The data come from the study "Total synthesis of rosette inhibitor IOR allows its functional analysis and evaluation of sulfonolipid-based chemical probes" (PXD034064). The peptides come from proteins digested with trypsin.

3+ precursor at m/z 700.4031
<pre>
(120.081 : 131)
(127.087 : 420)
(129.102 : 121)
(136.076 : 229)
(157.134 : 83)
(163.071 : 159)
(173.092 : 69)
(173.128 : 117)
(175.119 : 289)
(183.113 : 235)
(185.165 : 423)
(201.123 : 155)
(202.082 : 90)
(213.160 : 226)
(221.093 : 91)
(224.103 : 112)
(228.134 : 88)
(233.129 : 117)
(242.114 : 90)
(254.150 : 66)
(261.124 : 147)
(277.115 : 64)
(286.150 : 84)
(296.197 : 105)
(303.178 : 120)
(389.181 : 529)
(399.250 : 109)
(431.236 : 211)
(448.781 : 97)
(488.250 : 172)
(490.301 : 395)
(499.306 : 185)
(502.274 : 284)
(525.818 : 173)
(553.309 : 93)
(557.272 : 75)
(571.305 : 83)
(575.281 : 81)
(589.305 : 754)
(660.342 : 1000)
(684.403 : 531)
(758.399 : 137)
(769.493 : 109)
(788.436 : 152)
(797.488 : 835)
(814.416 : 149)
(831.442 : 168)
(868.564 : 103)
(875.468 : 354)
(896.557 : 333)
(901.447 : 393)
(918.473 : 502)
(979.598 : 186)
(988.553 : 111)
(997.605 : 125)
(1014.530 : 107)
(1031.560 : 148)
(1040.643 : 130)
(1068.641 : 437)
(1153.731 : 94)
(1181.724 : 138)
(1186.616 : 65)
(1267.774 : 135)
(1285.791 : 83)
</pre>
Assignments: b2-NH3^2 at 120.08; int TA at 173.09; int SL-CO at 173.13; y1 at 175.12; int SL-H2O at 183.11; int LV-CO at 185.17; int SL at 201.12; int LV at 213.16; y2-NH3 at 286.15; y2 at 303.18; b7^2 at 399.25; y3 at 431.24; b8^2 at 448.78; b9-H2O^2 at 490.30; b9^2 at 499.31; y4 at 502.27; b10-H2O^2 at 525.82; b5-H2O at 553.31; y5 at 589.31; y6 at 660.34; b6 at 684.40; a7 at 769.49; b7 at 797.49; y7-NH3 at 814.42; y7 at 831.44; a8 at 868.56; b8 at 896.56; y8-NH3 at 901.45; y8 at 918.47; b9-H2O at 979.60; b9 at 997.61; y9-NH3 at 1014.53; y9 at 1031.56; a10 at 1040.64; b10 at 1068.64; a11 at 1153.73; b11 at 1181.72; y11-NH3 at 1186.62
ID: VRVESLLVTAISK(carb)ASAQQR (highly likely, 90%)
Mods: carbamylation on K13
Chemical formula: C89H159N29O29
Calculated mass: 2098.1859 Da
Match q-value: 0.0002
Source protein: RNA helicase (PTSG_12843, F2UN04)
Organism: Salpingoeca rosetta
Order not fixed by the main ion series: V1-L6